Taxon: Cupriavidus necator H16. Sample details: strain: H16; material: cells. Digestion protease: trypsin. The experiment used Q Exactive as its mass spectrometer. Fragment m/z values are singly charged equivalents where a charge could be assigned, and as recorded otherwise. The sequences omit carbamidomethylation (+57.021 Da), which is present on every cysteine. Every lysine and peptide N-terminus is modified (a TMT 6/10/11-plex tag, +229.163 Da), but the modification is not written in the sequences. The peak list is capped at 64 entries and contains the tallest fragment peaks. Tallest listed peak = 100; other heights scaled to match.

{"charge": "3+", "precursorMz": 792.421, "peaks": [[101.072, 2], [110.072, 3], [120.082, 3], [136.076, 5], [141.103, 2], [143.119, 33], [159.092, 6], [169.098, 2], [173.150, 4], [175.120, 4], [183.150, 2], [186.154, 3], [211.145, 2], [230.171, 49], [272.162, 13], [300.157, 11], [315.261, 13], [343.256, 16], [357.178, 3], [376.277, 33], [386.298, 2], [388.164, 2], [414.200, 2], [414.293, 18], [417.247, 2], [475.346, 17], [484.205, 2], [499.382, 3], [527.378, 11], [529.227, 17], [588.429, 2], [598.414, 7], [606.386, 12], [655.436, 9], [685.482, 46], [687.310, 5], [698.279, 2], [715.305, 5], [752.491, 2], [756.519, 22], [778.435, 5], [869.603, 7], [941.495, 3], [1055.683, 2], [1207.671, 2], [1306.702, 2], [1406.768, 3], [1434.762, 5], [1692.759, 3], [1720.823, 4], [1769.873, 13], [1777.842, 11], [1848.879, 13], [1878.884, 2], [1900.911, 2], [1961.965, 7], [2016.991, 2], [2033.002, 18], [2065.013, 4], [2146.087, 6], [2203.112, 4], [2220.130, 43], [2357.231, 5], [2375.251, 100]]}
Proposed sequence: none found
Measured neutral mass: 2374.241 Da